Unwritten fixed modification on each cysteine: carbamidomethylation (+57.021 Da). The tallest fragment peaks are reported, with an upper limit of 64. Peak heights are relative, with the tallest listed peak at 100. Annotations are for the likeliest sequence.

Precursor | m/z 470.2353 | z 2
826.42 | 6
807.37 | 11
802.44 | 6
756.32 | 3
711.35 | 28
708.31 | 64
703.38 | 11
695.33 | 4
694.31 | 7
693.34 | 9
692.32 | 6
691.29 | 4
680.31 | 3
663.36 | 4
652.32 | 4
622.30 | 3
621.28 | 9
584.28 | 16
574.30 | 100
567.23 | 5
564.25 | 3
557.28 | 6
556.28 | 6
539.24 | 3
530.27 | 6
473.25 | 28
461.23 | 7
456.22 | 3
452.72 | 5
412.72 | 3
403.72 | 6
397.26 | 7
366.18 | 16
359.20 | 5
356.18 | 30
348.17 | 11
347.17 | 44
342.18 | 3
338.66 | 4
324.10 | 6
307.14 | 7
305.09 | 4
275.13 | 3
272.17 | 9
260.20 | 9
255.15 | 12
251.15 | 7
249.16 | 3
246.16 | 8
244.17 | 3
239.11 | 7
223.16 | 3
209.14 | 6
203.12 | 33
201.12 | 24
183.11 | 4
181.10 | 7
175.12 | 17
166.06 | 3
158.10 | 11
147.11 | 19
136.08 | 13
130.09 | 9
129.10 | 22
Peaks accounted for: 175.12: y1 +R, 272.17: y2 +P, 359.20: y3 +S, 473.25: y4 +N, 574.30: y5 +T, 711.35: y6 +H, 356.18: y6++, 412.72: y7++ +L, 366.18: b3 +DLH, 255.15: y2-NH3, 342.18: y3-NH3, 456.22: y4-NH3, 556.28: y5-H2O, 693.34: y6-H2O, 347.17: y6-H2O++, 403.72: y7-H2O++, 348.17: b3-H2O, 201.12: a2, 461.23: parent-H2O++, 223.16: int LH-CO, 239.11: int HT, 251.15: int LH
Rank 1: DLHTNSPR (confidence 99%)
PTMs: none; Chemical formula: C38H62N14O14; Error: -1.0 ppm; Share of listed intensity explained: 50%; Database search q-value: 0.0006; Protein match: Phosphatidylserine decarboxylase proenzyme, mitochondrial (PISD, Q9UG56); Location: 336-343; Organism: Homo sapiens; Observed mass: 938.456 Da; Stretches of unproven order: none

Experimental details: Sampled organism(s): Homo sapiens. Sample conditions: strain: HEK293T; material: cells; genotype: 3x-FLAG-viperin overexpression; treatment: anti-FLAG pull-down; extract: anti-FLAG immunoprecipitation. The peptides result from digestion with trypsin. Note that the data were acquired on Orbitrap Fusion with HCD fragmentation.